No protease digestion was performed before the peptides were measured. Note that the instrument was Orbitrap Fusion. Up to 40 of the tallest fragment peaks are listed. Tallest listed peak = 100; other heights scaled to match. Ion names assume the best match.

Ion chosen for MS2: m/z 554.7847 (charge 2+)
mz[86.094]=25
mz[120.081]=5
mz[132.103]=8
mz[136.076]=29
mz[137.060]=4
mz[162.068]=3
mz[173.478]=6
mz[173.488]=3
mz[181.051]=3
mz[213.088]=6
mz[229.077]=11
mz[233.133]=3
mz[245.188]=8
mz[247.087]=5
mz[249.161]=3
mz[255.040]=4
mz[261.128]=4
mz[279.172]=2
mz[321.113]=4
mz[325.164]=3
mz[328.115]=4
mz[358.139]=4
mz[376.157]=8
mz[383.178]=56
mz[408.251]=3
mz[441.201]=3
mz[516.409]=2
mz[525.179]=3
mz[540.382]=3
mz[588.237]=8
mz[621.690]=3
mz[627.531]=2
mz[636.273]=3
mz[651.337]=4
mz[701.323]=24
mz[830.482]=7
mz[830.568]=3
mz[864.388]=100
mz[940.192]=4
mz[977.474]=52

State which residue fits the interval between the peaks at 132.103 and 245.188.
The gap equals 113.085 and corresponds to leucine or isoleucine (L/I), which has a residue mass of 113.084.

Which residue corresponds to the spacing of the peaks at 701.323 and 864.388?
The match is tyrosine (Y): gap 163.065, residue mass 163.063.

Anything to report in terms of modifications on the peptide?
Yes, the peptide bears oxidation on M1.

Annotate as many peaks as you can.
132.103 y1; 245.188 y2; 408.251 y3; 261.128 b2; 376.157 b3; 588.237 b5; 701.323 b6; 864.388 b7; 977.474 b8; 233.133 a2; 213.088 int DP; 328.115 int DPD; 441.201 int IDPD; 136.076 Imm-Y

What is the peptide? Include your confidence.
M(+15.99)IDPDIYLL - 99%

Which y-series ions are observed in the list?
y1, y2 and y3.